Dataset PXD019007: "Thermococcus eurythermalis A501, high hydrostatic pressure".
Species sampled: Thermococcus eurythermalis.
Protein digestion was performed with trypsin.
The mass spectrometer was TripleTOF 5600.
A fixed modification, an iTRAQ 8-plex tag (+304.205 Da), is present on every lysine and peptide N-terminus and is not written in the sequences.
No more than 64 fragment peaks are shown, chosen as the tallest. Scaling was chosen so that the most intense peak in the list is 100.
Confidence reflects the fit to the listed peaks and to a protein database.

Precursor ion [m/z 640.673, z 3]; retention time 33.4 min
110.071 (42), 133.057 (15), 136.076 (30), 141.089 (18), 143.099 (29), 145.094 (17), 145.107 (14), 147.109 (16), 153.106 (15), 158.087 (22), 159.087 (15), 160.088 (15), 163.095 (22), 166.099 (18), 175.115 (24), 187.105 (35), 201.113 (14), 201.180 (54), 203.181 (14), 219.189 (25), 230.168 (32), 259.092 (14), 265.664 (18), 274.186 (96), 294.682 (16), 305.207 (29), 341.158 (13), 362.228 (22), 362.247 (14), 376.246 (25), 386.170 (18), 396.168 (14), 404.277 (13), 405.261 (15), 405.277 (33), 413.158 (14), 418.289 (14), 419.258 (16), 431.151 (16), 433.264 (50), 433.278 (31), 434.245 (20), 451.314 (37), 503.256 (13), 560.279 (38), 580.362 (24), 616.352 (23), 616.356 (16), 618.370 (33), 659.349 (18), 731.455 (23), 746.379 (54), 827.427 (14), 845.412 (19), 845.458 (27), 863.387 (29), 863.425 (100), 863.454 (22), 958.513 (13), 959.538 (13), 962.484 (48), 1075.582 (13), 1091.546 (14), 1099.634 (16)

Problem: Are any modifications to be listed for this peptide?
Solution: No, none to report.

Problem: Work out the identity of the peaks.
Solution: [(274.19, "y(2)"), (503.26, "y(4)"), (560.28, "y(5)"), (659.35, "y(6)"), (746.38, "y(7)"), (845.46, "y(8)"), (958.51, "y(9)"), (362.23, "b(1)"), (433.26, "b(2)"), (863.43, "b(6)"), (962.48, "b(7)"), (1075.58, "b(8)"), (827.43, "y(8)-H2O"), (845.41, "b(6)-H2O"), (405.28, "a(2)")]

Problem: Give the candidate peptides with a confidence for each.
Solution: GAPMSDVLVSVGNDVR
Chance of being right: 99%